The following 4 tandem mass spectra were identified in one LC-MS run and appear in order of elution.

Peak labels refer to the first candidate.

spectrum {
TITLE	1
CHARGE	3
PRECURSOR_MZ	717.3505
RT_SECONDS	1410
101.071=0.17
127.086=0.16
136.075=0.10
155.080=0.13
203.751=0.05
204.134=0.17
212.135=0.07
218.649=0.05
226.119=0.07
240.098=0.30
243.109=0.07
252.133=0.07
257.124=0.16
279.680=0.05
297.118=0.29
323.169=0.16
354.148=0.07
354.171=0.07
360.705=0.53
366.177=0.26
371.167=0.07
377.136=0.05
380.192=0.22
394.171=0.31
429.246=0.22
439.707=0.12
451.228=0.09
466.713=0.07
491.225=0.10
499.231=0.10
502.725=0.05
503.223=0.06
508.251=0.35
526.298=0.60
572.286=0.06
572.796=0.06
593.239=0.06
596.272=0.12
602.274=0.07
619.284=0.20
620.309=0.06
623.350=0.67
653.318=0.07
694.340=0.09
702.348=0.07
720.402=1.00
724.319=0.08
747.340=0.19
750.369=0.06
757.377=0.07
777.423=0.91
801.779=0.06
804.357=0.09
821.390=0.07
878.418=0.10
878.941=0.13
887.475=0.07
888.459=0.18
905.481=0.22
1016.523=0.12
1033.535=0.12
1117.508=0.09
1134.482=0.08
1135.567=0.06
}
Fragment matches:
720.402  y7
777.423  y8
623.350  y6
526.298  y5
360.705  y7++
508.251  internal PPQQG
394.171  b4
240.098  b2
297.118  b3
366.177  a4
429.246  y4
380.192  internal QGPP
905.481  y9
619.284  b6
747.340  b7
888.459  y9-NH3
101.071  imm. Q
204.134  y2
257.124  internal QQ
323.169  internal PPQ
127.086  internal GP-CO
155.080  internal GP
878.941  y17++
1033.535  y10
1016.523  y10-NH3
491.225  b5
804.357  b8
451.228  internal PPQQ
1117.508  b11
243.109  internal QGG
226.119  internal PQ
371.167  internal QQGG
702.348  y14++
252.133  internal GPP
572.796  y11-NH3++
Hits:
1. [-17.0265]-QQGPPQQGGQQQQGPPPPQGK (confidence 0.99)
Share of listed intensity explained: 80%
Backbone bonds with an ion: 15 of 20
Organism: Homo sapiens

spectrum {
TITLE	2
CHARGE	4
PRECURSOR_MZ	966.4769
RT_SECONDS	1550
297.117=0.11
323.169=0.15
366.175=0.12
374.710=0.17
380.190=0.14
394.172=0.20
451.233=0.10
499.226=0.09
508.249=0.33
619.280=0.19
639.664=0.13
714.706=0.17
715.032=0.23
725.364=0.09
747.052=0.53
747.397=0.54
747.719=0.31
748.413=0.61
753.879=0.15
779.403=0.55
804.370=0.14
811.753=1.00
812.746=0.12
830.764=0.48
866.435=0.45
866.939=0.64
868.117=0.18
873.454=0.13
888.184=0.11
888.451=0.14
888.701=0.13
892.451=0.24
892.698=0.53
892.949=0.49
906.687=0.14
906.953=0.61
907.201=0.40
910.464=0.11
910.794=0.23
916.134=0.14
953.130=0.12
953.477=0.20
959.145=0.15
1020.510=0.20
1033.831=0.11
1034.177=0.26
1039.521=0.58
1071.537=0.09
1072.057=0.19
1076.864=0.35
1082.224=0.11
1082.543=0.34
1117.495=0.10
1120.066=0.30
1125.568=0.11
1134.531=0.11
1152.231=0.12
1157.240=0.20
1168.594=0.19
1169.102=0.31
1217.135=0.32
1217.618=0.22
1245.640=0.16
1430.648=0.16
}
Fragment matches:
811.753  y24+++
866.939  y17++ isotope
748.413  y7
1039.521  y31+++
779.403  y23+++
747.052  y22+++
892.698  y35++++ isotope
892.949  y35++++ 2nd isotope
830.764  y25+++
866.435  y17++
508.249  internal PPQQG
1217.135  y24++
1169.102  y23++ isotope
1120.066  y22++
892.451  y35++++
1157.240  y34+++
394.172  b4
1020.510  y30+++
1168.594  y23++
619.280  b6
714.706  y21+++
374.710  y7++
1245.640  y25++
1430.648  b14
323.169  internal PPQ
753.879  y15++
804.370  b8
380.190  internal QGPP
916.134  y27+++
873.454  y26+++
639.664  y19+++
366.175  a4
1082.224  y32+++
297.117  b3
1117.495  b11
725.364  y14++
1071.537  y21++
Hits:
1. [-17.0265]-QQGPPQQGGQQQQGPPPPQGKPQGPPQQGGHPPPPQGR (confidence 0.90)
Share of listed intensity explained: 65%
Backbone bonds with an ion: 17 of 37
Organism: Homo sapiens

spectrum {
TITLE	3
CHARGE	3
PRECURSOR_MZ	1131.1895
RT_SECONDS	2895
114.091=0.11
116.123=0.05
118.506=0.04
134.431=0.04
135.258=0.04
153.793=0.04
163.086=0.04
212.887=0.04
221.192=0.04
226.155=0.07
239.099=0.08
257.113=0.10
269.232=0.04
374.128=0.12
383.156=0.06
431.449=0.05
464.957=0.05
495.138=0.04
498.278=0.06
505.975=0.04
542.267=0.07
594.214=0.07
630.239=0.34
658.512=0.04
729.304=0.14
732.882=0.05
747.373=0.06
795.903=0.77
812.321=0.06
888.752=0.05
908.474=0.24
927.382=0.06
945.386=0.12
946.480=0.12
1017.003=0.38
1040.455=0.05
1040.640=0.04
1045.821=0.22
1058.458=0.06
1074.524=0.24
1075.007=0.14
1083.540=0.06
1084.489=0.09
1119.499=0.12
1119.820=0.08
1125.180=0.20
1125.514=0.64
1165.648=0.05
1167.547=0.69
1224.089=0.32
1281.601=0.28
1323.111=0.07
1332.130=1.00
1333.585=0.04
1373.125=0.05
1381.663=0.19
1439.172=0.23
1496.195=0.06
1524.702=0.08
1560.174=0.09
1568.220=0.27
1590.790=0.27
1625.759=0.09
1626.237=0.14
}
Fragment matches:
1332.130  y24++
795.903  y14++
1167.547  y21++
1125.514  prec-NH3+++
1017.003  y18++
630.239  b6
1224.089  y22++
1281.601  y23++
1568.220  y29++
1590.790  y14
908.474  y16++
1074.524  y19++
1439.172  y26++
1045.821  y29+++
1125.180  prec-H2O+++
1381.663  y25++
729.304  b7
374.128  internal DSGN
946.480  y8
1119.499  b21++
945.386  b9
114.091  a1
257.113  b2
1625.759  y30++
1524.702  y28++
239.099  b2-H2O
542.267  y9++
226.155  internal PK
1323.111  y24-H2O++
747.373  y13++
383.156  b4-H2O
1083.540  y9
498.278  y4
1058.458  b10
1496.195  y27++
1040.455  b10-H2O
1333.585  b25++
Hits:
1. [+42.0106]-VDSGNDVTDIADDGC[+57.0215]PKPPEIAHGYVEHSVR (confidence 0.99)
Share of listed intensity explained: 84%
Backbone bonds with an ion: 20 of 30
Organism: Homo sapiens

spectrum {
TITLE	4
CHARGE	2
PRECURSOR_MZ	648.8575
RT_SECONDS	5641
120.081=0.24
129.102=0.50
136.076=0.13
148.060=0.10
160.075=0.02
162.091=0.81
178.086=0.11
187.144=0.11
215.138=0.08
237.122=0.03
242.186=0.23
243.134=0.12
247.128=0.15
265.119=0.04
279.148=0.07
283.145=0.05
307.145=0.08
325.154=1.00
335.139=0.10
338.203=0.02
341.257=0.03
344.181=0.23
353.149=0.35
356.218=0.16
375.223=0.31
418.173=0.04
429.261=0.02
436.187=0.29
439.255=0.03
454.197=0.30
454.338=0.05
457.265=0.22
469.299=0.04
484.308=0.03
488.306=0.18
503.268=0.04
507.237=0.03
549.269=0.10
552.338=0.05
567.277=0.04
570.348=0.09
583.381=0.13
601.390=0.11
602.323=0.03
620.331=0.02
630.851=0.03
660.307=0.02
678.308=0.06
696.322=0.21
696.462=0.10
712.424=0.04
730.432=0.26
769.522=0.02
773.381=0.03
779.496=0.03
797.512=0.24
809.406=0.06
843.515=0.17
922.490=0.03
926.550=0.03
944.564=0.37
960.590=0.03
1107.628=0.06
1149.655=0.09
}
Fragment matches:
325.154  a2
162.091  a1
944.564  y8
353.149  b2
375.223  y3
454.197  b3
436.187  b3-H2O
730.432  y6
120.081  imm. F
344.181  internal TIE
242.186  internal LK
457.265  internal TIEI
696.322  b5
488.306  y4
843.515  y7
356.218  internal IEI
247.128  y2
136.076  imm. Y
583.381  y5-H2O
243.134  internal IE
601.390  y5
187.144  internal TI-CO
335.139  b2-H2O
549.269  b4-H2O
148.060  y1
1149.655  b9
215.138  internal TI
809.406  b6
1107.628  y9
678.308  b5-H2O
454.338  internal ILKV
567.277  b4
265.119  internal YT
712.424  y6-H2O
469.299  internal IEIL
922.490  b7
237.122  internal YT-CO
926.550  y8-H2O
484.308  internal EILK
Hits:
1. [+42.0106]-FYTIEILKVE (confidence 0.99)
Share of listed intensity explained: 80%
Backbone bonds with an ion: 9 of 9
Organism: Homo sapiens

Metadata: The origin of the sample is Homo sapiens. The data were collected using HCD fragmentation.